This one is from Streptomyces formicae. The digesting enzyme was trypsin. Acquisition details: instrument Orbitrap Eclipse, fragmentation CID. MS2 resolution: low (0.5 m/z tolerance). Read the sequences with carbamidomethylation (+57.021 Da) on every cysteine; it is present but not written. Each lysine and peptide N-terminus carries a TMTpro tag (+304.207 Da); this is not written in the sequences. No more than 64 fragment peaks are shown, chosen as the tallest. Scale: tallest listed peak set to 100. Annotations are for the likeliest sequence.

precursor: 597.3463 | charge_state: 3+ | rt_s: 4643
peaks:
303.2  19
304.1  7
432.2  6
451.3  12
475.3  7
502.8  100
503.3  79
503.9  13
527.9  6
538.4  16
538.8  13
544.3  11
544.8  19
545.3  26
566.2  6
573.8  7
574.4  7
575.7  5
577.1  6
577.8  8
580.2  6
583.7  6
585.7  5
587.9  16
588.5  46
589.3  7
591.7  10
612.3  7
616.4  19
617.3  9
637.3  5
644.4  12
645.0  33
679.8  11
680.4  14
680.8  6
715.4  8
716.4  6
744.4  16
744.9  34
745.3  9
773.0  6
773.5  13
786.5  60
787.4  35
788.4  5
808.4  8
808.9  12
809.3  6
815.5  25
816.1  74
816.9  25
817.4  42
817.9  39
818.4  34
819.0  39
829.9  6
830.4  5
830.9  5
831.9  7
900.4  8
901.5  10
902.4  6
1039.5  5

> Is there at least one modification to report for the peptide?
No, nothing to report.

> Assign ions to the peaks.
y3 303.2, y4 432.2, y5 503.3, y6 616.4, y7 715.4, y8 786.5, y9 901.5, y9 2+ 451.3, b6 2+ 502.8, b7 2+ 538.4, b8 2+ 587.9, b9 2+ 644.4, b10 2+ 680.4, b11 2+ 744.9, b12 2+ 773.0, b13 2+ 808.9, parent-H2O 3+ 591.7, y6 iso1 617.3, y8 iso1 787.4, y9 iso1 902.4

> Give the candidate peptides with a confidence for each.
#1 RPAFIDAVIAEGAR (near certain)

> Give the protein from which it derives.
Uncharacterized protein (KY5_0196, A0A291Q141), residues 319 to 332.

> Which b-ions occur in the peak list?
b6, b7, b8, b9, b10, b11, b12 and b13.

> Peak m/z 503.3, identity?
m/z 503.3 corresponds to y5, i.e. the last 5 residues (AEGAR), charge 1+.

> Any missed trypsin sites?
Missed cleavages: none.